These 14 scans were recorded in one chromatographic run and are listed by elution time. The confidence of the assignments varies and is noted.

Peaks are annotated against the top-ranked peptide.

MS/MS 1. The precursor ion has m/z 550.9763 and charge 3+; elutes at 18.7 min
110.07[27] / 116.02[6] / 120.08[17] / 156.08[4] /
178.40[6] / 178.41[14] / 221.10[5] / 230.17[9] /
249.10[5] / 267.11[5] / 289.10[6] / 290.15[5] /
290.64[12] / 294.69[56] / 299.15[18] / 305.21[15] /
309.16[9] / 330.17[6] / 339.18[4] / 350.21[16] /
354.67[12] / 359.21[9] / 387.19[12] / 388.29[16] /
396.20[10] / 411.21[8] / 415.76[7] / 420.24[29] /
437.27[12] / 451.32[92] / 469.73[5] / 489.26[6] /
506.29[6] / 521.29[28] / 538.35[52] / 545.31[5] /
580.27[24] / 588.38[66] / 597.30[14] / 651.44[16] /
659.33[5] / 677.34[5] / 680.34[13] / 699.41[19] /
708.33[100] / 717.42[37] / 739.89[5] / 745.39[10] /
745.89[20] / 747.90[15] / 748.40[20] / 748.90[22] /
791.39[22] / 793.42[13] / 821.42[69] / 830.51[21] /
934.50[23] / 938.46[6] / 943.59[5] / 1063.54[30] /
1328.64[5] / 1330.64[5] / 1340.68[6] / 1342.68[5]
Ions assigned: 451.32: y1 +K[TMTpro]; 588.38: y2 +H; 294.69: y2²⁺; 717.42: y3 +E; 359.21: y3²⁺; 830.51: y4 +L; 415.76: y4²⁺; 943.59: y5 +L; 420.24: b1 +[TMTpro]-D; 580.27: b2 +C[Carbamidomethyl]; 708.33: b3 +Q; 821.42: b4 +L; 934.50: b5 +L; 1063.54: b6 +E; 699.41: y3-H2O; 350.21: y3-H2O²⁺; 680.34: a3; 793.42: a4; 545.31: prec-NH3³⁺; 249.10: int(EH-H2O); 267.11: int(EH); 289.10: int(C[Carbamidomethyl]Q); 110.07: immonium H; 305.21: whole tag
Ranking: {"[TMTpro]-DC[Carbamidomethyl]QLLEHK[TMTpro]": "99%"}
PTMs: a TMTpro tag on the N-terminus, carbamidomethylation on C2 and a TMTpro tag on K8; Theoretical neutral mass: 1649.9056 Da; Cleavages seen: 7 of 7; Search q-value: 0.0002; Order taken from the database: none

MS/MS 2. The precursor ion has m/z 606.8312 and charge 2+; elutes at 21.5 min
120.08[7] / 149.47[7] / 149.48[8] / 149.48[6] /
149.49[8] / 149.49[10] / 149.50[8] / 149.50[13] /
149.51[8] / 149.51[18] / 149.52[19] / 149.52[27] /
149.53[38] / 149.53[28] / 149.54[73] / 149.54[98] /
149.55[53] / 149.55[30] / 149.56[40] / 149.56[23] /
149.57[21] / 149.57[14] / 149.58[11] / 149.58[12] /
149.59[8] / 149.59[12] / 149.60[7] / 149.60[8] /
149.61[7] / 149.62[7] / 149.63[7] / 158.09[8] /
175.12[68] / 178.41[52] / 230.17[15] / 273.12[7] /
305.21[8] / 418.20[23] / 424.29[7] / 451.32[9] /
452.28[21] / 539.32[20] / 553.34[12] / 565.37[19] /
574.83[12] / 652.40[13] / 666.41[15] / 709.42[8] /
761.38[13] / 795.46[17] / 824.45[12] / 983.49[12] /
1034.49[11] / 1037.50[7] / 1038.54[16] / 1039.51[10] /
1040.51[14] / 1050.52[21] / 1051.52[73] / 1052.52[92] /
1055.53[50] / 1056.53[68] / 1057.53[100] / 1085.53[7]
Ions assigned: 175.12: y1 +R; 418.20: y3 +QD; 761.38: y6 +LTE; 452.28: b1 +[TMTpro]-F; 565.37: b2 +L; 666.41: b3 +T; 795.46: b4 +E; 1038.54: b6 +QD; 158.09: y1-NH3; 273.12: y2-NH3; 424.29: a1; 120.08: immonium F; 305.21: whole tag
Ranking: {"[TMTpro]-FLTEQDR": "90%"}
PTMs: a TMTpro tag on the N-terminus; Theoretical neutral mass: 1211.6471 Da; Cleavages seen: 5 of 6; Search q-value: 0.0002; Protein's organism: Homo sapiens; Order taken from the database: Q5-D6

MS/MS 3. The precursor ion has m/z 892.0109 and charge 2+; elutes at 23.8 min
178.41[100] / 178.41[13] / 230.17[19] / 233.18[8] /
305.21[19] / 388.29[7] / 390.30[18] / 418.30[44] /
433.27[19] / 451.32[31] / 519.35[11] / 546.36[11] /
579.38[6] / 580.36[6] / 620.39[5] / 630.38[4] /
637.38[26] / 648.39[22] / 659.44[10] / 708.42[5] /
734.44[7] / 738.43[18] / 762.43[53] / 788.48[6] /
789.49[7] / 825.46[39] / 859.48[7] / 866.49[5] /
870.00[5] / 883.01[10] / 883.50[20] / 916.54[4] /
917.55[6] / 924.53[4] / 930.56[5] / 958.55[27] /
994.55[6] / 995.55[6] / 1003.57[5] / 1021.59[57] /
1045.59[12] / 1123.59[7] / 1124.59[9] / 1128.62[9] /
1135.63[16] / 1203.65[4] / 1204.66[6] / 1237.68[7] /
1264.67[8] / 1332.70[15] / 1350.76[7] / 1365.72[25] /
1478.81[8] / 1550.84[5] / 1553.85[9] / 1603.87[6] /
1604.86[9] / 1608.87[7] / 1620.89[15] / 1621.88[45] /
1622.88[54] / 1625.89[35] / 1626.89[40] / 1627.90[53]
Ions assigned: 451.32: y1 +K[TMTpro]; 580.36: y2 +E; 637.38: y3 +G; 738.43: y4 +T; 825.46: y5 +S; 924.53: y6 +V; 1021.59: y7 +P; 1135.63: y8 +N; 1264.67: y9 +E; 1365.72: y10 +T; 418.30: b1 +[TMTpro]-I; 519.35: b2 +T; 648.39: b3 +E; 762.43: b4 +N; 859.48: b5 +P; 958.55: b6 +V; 1045.59: b7 +S; 1203.65: b9 +TG; 1332.70: b10 +E; 1003.57: y7-H2O; 630.38: b3-H2O; 1128.62: b8-H2O; 390.30: a1; 620.39: a3; 734.44: a4; 930.56: a6; 883.01: prec-H2O²⁺; 883.50: prec-NH3²⁺; 305.21: whole tag; 1204.66: b9+i
Ranking: {"[TMTpro]-ITENPVSTGEK[TMTpro]": "99%"}
PTMs: a TMTpro tag on the N-terminus and a TMTpro tag on K11; Theoretical neutral mass: 1782.0020 Da; Cleavages seen: 10 of 10; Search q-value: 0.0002; Protein's organism: Homo sapiens; Order taken from the database: none

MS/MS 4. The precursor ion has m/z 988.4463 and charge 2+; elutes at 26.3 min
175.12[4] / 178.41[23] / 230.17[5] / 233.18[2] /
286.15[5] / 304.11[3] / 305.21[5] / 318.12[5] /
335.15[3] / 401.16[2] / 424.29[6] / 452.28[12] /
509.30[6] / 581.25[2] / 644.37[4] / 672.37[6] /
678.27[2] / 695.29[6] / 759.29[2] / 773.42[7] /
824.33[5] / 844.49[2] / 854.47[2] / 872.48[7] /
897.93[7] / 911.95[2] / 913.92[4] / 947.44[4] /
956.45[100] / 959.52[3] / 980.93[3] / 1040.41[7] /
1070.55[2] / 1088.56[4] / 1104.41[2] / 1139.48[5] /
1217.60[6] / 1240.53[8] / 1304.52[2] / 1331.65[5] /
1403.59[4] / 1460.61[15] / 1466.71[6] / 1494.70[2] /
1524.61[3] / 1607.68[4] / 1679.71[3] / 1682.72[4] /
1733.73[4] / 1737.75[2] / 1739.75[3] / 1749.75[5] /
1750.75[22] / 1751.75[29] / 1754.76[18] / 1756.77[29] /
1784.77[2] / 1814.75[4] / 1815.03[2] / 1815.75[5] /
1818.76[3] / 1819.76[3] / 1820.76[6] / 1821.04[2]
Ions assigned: 175.12: y1 +R; 335.15: y2 +C[Carbamidomethyl]; 759.29: y5 +NYM[Oxidation]; 1104.41: y8 +SEE; 1304.52: y10 +TV; 1524.61: y12 +GY; 452.28: b1 +[TMTpro]-F; 509.30: b2 +G; 672.37: b3 +Y; 773.42: b4 +T; 872.48: b5 +V; 959.52: b6 +S; 1088.56: b7 +E; 1217.60: b8 +E; 1331.65: b9 +N; 1494.70: b10 +Y; 318.12: y2-NH3; 581.25: y4-CH4SO; 695.29: y5-CH4SO; 824.33: y6-CH4SO; 1040.41: y8-CH4SO; 1139.48: y9-CH4SO; 1240.53: y10-CH4SO; 1403.59: y11-CH4SO; 1460.61: y12-CH4SO; 854.47: b5-H2O; 1070.55: b7-H2O; 424.29: a1; 644.37: a3; 844.49: a5; 1466.71: a10; 956.45: prec-CH4SO²⁺; 305.21: whole tag
Ranking: {"[TMTpro]-FGYTVSEENYM[Oxidation]C[Carbamidomethyl]R": "99%"}
PTMs: a TMTpro tag on the N-terminus, oxidation on M11 and carbamidomethylation on C12; Theoretical neutral mass: 1974.8776 Da; Cleavages seen: 12 of 12; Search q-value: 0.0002; Protein's organism: Homo sapiens; Order taken from the database: none

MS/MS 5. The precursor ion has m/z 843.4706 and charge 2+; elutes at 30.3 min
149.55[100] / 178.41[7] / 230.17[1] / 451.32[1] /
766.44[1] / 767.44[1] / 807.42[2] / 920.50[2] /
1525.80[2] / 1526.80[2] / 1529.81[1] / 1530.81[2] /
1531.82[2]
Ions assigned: 451.32: y1 +K[TMTpro]; 766.44: y3 +WE; 807.42: b5; 920.50: b6 +I
Ranking: {"[TMTpro]-SQSAEIWEK[TMTpro]": "90%"}
PTMs: a TMTpro tag on the N-terminus and a TMTpro tag on K9; Theoretical neutral mass: 1684.9281 Da; Cleavages seen: 3 of 8; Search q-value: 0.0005; Protein's organism: Homo sapiens; Order taken from the database: S1-E5, W7-E8

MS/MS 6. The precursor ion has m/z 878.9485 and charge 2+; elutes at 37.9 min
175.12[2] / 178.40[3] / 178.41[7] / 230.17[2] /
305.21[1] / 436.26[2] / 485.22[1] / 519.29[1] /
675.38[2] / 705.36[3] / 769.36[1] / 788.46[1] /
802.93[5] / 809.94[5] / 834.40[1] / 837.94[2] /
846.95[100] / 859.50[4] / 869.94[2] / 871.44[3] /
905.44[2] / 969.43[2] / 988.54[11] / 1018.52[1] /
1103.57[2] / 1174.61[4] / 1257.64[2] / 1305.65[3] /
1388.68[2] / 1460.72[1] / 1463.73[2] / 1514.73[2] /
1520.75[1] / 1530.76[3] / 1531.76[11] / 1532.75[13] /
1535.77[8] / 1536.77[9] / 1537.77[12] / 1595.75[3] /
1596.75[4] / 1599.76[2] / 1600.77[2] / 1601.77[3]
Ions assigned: 175.12: y1 +R; 675.38: y7; 788.46: y8 +L; 859.50: y9 +A; 988.54: y10 +E; 1103.57: y11 +D; 1174.61: y12 +A; 1305.65: y13 +M; 769.36: b4; 969.43: b6 +EA; 519.29: b2-CH4SO; 705.36: b4-CH4SO; 834.40: b5-CH4SO; 905.44: b6-CH4SO; 1018.52: b7-CH4SO; 846.95: prec-CH4SO²⁺; 869.94: prec-H2O²⁺; 305.21: whole tag
Ranking: {"[TMTpro]-M[Oxidation]MADEALGSGLVSR": "65%", "[TMTpro]-MM[Oxidation]ADEALGSGLVSR": "25%"}
The fragments leave the site open.
Protein's organism: Homo sapiens

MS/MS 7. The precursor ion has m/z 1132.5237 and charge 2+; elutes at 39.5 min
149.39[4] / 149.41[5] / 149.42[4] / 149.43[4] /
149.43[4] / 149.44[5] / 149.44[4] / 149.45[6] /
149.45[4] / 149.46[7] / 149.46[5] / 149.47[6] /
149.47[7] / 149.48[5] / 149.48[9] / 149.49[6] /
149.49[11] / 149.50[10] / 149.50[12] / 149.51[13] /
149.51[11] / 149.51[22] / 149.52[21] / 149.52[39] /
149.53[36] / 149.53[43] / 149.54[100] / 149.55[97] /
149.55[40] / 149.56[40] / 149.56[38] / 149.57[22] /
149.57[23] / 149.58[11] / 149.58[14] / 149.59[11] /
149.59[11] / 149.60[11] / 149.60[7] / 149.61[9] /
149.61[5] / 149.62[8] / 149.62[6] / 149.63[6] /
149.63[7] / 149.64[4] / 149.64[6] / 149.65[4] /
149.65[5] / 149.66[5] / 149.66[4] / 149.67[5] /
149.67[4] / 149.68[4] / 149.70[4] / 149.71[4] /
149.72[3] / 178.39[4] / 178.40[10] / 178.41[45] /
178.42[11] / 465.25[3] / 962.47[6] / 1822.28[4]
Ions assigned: 962.47: y8; 465.25: b1 +[TMTpro]-C[Carbamidomethyl]
Ranking: {"[TMTpro]-C[Carbamidomethyl]VYC[Carbamidomethyl]VNSDNSGWTEIR": "60%"}

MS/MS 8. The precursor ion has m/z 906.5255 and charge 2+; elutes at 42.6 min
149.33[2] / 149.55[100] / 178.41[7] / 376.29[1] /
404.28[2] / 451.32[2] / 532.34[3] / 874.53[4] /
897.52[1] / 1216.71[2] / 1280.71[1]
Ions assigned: 451.32: y1 +K[TMTpro]; 1280.71: y8; 404.28: b1 +[TMTpro]-V; 532.34: b2 +Q; 1216.71: y8-CH4SO; 376.29: a1; 874.53: prec-CH4SO²⁺; 897.52: prec-H2O²⁺
Ranking: {"[TMTpro]-VQPM[Oxidation]TEELLK[TMTpro]": "90%"}
PTMs: a TMTpro tag on the N-terminus, oxidation on M4 and a TMTpro tag on K10; Theoretical neutral mass: 1811.0360 Da; Cleavages seen: 3 of 9; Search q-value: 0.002; Protein's organism: Homo sapiens; Order taken from the database: P3-L9

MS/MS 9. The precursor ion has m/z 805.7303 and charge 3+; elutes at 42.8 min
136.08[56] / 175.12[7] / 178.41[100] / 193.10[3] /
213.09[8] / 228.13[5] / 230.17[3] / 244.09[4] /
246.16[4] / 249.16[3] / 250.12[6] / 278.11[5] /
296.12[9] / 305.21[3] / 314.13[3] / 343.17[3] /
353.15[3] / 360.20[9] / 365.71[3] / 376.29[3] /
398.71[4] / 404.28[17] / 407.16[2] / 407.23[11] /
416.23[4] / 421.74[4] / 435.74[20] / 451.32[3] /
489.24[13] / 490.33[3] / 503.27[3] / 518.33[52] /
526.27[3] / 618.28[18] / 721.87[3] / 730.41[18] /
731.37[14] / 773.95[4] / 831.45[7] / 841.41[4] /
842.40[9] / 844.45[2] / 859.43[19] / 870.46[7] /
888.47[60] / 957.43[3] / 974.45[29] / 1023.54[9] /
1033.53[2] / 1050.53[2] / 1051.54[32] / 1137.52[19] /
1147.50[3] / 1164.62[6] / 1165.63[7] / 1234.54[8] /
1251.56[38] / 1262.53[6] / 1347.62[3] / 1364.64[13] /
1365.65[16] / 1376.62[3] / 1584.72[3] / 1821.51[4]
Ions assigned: 175.12: y1 +R; 246.16: y2 +A; 360.20: y3 +N; 489.24: y4 +E; 618.28: y5 +E; 731.37: y6 +L; 859.43: y7 +Q; 974.45: y8 +D; 1137.52: y9 +Y; 1251.56: y10 +N; 1364.64: y11 +I; 1584.72: y13 +GY; 404.28: b1 +[TMTpro]-V; 518.33: b2 +N; 730.41: b4 +PD; 831.45: b5 +T; 888.47: b6 +G; 1051.54: b7 +Y; 1164.62: b8 +I; 343.17: y3-NH3; 841.41: y7-H2O; 842.40: y7-NH3; 957.43: y8-NH3; 1234.54: y10-NH3; 1347.62: y11-NH3; 870.46: b6-H2O; 1033.53: b7-H2O; 376.29: a1; 490.33: a2; 1023.54: a7; 213.09: int(PD); 228.13: int(IN); 244.09: int(DQ); 250.12: int(NY-CO); 278.11: int(NY); 296.12: int(PDT-H2O); 314.13: int(PDT); 407.16: int(YDQ); 136.08: immonium Y; 305.21: whole tag; 1165.63: b8+i; 1365.65: y11+i
Ranking: {"[TMTpro]-VNPDTGYINYDQLEENAR": "99%"}
PTMs: a TMTpro tag on the N-terminus; Theoretical neutral mass: 2414.1675 Da; Cleavages seen: 16 of 17; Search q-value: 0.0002; Protein's organism: Homo sapiens; Order taken from the database: P3-D4

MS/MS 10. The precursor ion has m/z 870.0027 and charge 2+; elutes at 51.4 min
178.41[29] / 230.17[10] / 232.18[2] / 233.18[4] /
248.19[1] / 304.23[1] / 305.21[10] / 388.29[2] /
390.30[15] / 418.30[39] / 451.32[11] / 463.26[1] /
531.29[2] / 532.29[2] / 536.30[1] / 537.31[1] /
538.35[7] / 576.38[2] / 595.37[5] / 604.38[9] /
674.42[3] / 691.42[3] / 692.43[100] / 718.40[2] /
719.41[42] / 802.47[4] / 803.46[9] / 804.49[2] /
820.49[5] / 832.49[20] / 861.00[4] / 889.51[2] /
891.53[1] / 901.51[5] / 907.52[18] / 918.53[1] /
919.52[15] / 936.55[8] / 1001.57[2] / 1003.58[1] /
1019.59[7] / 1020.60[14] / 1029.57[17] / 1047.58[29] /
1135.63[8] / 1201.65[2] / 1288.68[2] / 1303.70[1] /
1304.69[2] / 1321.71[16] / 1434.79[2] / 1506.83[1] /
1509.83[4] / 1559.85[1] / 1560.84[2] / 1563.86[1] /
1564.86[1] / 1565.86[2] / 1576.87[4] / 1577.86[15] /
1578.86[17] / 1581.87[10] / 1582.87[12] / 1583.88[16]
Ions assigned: 451.32: y1 +K[TMTpro]; 538.35: y2 +S; 595.37: y3 +G; 692.43: y4 +P; 820.49: y5 +Q; 907.52: y6 +S; 1020.60: y7 +I; 1135.63: y8 +D; 1321.71: y9 +W; 418.30: b1 +[TMTpro]-I; 604.38: b2 +W; 719.41: b3 +D; 832.49: b4 +I; 919.52: b5 +S; 1047.58: b6 +Q; 1201.65: b8 +PG; 1288.68: b9 +S; 674.42: y4-H2O; 802.47: y5-H2O; 803.46: y5-NH3; 889.51: y6-H2O; 1003.58: y7-NH3; 1303.70: y9-H2O; 1304.69: y9-NH3; 901.51: b5-H2O; 1029.57: b6-H2O; 390.30: a1; 576.38: a2; 804.49: a4; 891.53: a5; 1019.59: a6; 861.00: prec-H2O²⁺; 305.21: whole tag
Ranking: {"[TMTpro]-IWDISQPGSK[TMTpro]": "99%"}
PTMs: a TMTpro tag on the N-terminus and a TMTpro tag on K10; Theoretical neutral mass: 1737.9911 Da; Cleavages seen: 9 of 9; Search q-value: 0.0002; Protein's organism: Homo sapiens; Order taken from the database: none

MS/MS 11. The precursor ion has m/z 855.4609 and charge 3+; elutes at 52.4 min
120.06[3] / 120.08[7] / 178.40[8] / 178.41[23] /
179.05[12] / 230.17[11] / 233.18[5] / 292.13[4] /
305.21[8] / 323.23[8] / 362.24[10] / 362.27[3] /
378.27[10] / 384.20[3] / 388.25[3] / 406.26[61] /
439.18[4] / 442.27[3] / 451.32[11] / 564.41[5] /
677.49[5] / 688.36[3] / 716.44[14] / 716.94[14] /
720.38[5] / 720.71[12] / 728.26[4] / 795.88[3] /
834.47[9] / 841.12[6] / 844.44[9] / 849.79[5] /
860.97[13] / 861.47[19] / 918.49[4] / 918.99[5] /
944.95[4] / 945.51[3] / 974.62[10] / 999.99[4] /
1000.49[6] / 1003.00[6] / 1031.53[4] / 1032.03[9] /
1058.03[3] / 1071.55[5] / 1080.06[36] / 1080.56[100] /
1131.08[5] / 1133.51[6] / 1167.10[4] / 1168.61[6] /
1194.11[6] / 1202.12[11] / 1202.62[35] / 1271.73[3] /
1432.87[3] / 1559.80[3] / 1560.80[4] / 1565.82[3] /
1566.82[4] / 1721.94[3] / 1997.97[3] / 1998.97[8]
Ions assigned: 451.32: y1 +K[TMTpro]; 564.41: y2 +L; 677.49: y3 +I; 974.62: y6 +PAE; 716.44: y10²⁺; 860.97: y12²⁺ +C[Carbamidomethyl]E; 918.49: y13²⁺ +D; 1031.53: y15²⁺ +PE; 1080.06: y16²⁺ +P; 720.38: y16³⁺; 406.26: b1 +[TMTpro]-T; 844.44: b5; 1133.51: b7 +C[Carbamidomethyl]E; 795.88: b11²⁺; 1071.55: y16-NH3²⁺; 378.27: a1; 849.79: prec-NH3³⁺; 439.18: int(PPED); 728.26: int(PPEDC[Carbamidomethyl]E); 120.08: immonium F; 305.21: whole tag; 716.94: y10²⁺+i; 861.47: y12²⁺+i; 918.99: y13²⁺+i; 1032.03: y15²⁺+i
Ranking: {"[TMTpro]-TPPEDC[Carbamidomethyl]EGPFRPAEILK[TMTpro]": "99%"}
PTMs: a TMTpro tag on the N-terminus, carbamidomethylation on C6 and a TMTpro tag on K17; Theoretical neutral mass: 2563.3602 Da; Cleavages seen: 9 of 16; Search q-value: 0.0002; Protein's organism: Homo sapiens; Order taken from the database: P3-E4, C6-E7, G8-R11, P12-E14

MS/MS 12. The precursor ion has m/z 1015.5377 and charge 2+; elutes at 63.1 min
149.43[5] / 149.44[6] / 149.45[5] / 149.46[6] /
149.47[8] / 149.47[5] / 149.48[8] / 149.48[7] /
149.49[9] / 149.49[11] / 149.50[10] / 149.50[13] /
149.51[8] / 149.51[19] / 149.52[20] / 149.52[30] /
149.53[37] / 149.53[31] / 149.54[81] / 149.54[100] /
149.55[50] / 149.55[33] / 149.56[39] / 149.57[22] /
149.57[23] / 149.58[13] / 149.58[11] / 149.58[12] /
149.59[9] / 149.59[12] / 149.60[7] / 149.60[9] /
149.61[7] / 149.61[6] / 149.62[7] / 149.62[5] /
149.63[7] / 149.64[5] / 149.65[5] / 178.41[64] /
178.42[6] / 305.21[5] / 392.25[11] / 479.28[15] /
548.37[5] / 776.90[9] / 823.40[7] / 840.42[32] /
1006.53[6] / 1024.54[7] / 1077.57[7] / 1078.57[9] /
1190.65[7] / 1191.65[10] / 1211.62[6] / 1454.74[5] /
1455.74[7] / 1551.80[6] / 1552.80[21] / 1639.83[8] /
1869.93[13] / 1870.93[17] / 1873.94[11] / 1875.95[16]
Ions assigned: 840.42: y8; 1024.54: y10 +AL; 1454.74: y13 +PFW; 1551.80: y14 +P; 392.25: b1 +[TMTpro]-S; 479.28: b2 +S; 1006.53: b6; 1077.57: b7 +A; 1190.65: b8 +L; 823.40: y8-NH3; 305.21: whole tag; 1078.57: b7+i; 1191.65: b8+i; 1455.74: y13+i
Ranking: {"[TMTpro]-SSPPFWALPPSAPSER": "90%"}
PTMs: a TMTpro tag on the N-terminus; Theoretical neutral mass: 2029.0594 Da; Cleavages seen: 6 of 15; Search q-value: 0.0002; Protein's organism: Homo sapiens; Order taken from the database: P4-W6, P9-R16

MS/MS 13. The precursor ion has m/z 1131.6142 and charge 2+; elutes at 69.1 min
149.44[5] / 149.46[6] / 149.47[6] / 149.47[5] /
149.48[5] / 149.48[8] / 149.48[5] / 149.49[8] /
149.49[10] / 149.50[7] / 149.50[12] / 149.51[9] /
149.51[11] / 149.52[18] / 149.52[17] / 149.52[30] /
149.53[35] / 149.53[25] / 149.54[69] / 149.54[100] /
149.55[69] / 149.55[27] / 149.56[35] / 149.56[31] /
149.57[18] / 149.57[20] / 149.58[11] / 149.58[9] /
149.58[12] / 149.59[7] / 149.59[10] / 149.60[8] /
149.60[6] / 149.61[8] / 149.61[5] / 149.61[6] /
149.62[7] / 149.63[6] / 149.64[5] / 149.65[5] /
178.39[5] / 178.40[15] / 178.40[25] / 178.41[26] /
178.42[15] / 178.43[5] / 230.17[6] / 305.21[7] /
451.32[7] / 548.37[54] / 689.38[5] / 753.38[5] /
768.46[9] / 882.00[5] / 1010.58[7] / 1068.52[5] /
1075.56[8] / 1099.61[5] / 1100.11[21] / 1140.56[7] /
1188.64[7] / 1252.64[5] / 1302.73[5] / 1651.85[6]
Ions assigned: 451.32: y1 +K[TMTpro]; 548.37: y2 +P; 768.46: y4 +GY; 1010.58: y6 +LE; 753.38: b4; 1068.52: b7 +LSD; 1252.64: b9 +AI; 689.38: b4-CH4SO; 1075.56: b8-CH4SO; 1188.64: b9-CH4SO; 1099.61: prec-CH4SO²⁺; 305.21: whole tag
Ranking: {"[TMTpro]-M[Oxidation]ATELSDAILEGYPK[TMTpro]": "90%"}
PTMs: a TMTpro tag on the N-terminus, oxidation on M1 and a TMTpro tag on K15; Theoretical neutral mass: 2261.2110 Da; Cleavages seen: 6 of 14; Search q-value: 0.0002; Protein's organism: Homo sapiens; Order taken from the database: M1-E4, L5-D7, A8-I9, L10-E11, G12-Y13

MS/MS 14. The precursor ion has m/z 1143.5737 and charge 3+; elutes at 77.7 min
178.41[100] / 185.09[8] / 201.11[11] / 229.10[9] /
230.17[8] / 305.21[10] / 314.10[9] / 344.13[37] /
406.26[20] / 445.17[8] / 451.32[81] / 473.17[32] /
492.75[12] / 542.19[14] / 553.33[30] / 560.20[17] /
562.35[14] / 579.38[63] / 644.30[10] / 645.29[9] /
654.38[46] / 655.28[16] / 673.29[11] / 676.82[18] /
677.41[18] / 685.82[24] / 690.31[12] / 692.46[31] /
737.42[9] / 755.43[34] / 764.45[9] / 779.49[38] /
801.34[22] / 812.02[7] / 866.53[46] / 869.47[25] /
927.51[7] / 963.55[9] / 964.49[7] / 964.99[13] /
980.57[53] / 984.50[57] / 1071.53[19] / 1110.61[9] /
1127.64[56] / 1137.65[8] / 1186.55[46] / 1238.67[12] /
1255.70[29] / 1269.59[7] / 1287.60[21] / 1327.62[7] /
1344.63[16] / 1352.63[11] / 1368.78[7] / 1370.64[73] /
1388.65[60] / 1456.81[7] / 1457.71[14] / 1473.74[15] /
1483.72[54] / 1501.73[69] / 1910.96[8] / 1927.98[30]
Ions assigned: 451.32: y1 +K[TMTpro]; 579.38: y2 +Q; 692.46: y3 +L; 779.49: y4 +S; 866.53: y5 +S; 980.57: y6 +N; 1127.64: y7 +F; 1255.70: y8 +Q; 1368.78: y9 +L; 1927.98: y14; 964.49: y14²⁺; 406.26: b1 +[TMTpro]-T; 553.33: b2 +F; 654.38: b3 +T; 755.43: b4 +T; 869.47: b5 +N; 984.50: b6 +D; 1071.53: b7 +S; 1186.55: b8 +D; 1287.60: b9 +T; 1388.65: b10 +T; 1501.73: b11 +I; 562.35: y2-NH3; 963.55: y6-NH3; 1110.61: y7-NH3; 1238.67: y8-NH3; 1910.96: y14-NH3; 737.42: b4-H2O; 1269.59: b9-H2O; 1370.64: b10-H2O; 1483.72: b11-H2O; 1473.74: a11; 201.11: int(PM-CO); 229.10: int(PM); 344.13: int(PMD); 473.17: int(PMDE); 560.20: int(PMDES); 673.29: int(PMDESL); 305.21: whole tag; 964.99: y14²⁺+i
Ranking: {"[TMTpro]-TFTTNDSDTTIPMDESLQFNSSLQK[TMTpro]": "99%"}
PTMs: a TMTpro tag on the N-terminus and a TMTpro tag on K25; Theoretical neutral mass: 3427.6950 Da; Cleavages seen: 20 of 24; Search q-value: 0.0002; Protein's organism: Homo sapiens; Order taken from the database: P12-S16

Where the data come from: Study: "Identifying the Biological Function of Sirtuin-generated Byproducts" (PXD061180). Sample from Homo sapiens. Sample conditions: strain: HCT116; material: cell lysate; extract: soluble fraction after 48-58 °C heat gradient; multiplexed treatments: water control, O-acetyl-ADP-ribose, ADP-ribose, nicotinamide, NAD, AMP (1 mM each). Cleavage enzyme: trypsin. For these measurements the instrument was Orbitrap Fusion Lumos and fragmentation was done by HCD.